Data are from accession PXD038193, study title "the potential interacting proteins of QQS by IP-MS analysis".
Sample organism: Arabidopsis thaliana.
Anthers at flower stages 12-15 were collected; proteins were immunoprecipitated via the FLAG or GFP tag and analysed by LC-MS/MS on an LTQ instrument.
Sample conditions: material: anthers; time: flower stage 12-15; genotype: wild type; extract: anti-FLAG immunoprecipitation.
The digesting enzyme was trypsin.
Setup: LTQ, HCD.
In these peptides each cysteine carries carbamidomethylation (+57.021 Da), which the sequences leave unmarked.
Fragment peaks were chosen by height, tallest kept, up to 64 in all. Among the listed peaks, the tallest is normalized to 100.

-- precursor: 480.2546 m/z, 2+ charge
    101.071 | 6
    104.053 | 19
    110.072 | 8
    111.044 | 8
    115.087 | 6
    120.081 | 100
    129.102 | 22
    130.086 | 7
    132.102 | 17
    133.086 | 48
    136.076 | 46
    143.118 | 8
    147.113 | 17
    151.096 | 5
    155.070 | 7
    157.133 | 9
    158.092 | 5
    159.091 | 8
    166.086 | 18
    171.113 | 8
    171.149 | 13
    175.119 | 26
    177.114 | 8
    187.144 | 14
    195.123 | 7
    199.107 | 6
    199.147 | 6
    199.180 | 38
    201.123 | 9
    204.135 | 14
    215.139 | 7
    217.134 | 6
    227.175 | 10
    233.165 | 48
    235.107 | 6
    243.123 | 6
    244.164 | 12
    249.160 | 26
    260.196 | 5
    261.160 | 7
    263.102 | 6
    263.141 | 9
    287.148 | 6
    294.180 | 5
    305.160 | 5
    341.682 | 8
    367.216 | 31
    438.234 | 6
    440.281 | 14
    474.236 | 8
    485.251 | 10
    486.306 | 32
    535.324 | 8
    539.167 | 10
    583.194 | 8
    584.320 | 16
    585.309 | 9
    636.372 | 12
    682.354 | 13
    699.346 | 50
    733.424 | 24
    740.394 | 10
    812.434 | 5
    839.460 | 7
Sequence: FIDVYFR (0.99)
Modifications: none; Chemical formula: C48H66N10O11; Mass error: +3.5 ppm; Backbone bonds with an ion: 5 of 6; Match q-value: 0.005; Neutral mass: 958.495 Da
Peak identities:
    101.071 | 6 unknown
    104.053 | 19 unknown
    110.072 | 8 unknown
    111.044 | 8 unknown
    115.087 | 6 unknown
    120.081 | 100 immonium F
    129.102 | 22 unknown
    130.086 | 7 unknown
    132.102 | 17 unknown
    133.086 | 48 unknown
    136.076 | 46 immonium Y
    143.118 | 8 unknown
    147.113 | 17 unknown
    151.096 | 5 unknown
    155.070 | 7 unknown
    157.133 | 9 unknown
    158.092 | 5 y1-NH3
    159.091 | 8 unknown
    166.086 | 18 unknown
    171.113 | 8 unknown
    171.149 | 13 unknown
    175.119 | 26 y1
    177.114 | 8 unknown
    187.144 | 14 unknown
    195.123 | 7 unknown
    199.107 | 6 unknown
    199.147 | 6 unknown
    199.180 | 38 unknown
    201.123 | 9 unknown
    204.135 | 14 unknown
    215.139 | 7 unknown
    217.134 | 6 unknown
    227.175 | 10 unknown
    233.165 | 48 a2
    235.107 | 6 unknown
    243.123 | 6 unknown
    244.164 | 12 unknown
    249.160 | 26 unknown
    260.196 | 5 unknown
    261.160 | 7 b2
    263.102 | 6 unknown
    263.141 | 9 unknown
    287.148 | 6 unknown
    294.180 | 5 unknown
    305.160 | 5 y2-NH3
    341.682 | 8 unknown
    367.216 | 31 unknown
    438.234 | 6 unknown
    440.281 | 14 unknown
    474.236 | 8 unknown
    485.251 | 10 y3
    486.306 | 32 unknown
    535.324 | 8 unknown
    539.167 | 10 unknown
    583.194 | 8 unknown
    584.320 | 16 y4
    585.309 | 9 unknown
    636.372 | 12 unknown
    682.354 | 13 unknown
    699.346 | 50 y5
    733.424 | 24 unknown
    740.394 | 10 unknown
    812.434 | 5 y6
    839.460 | 7 unknown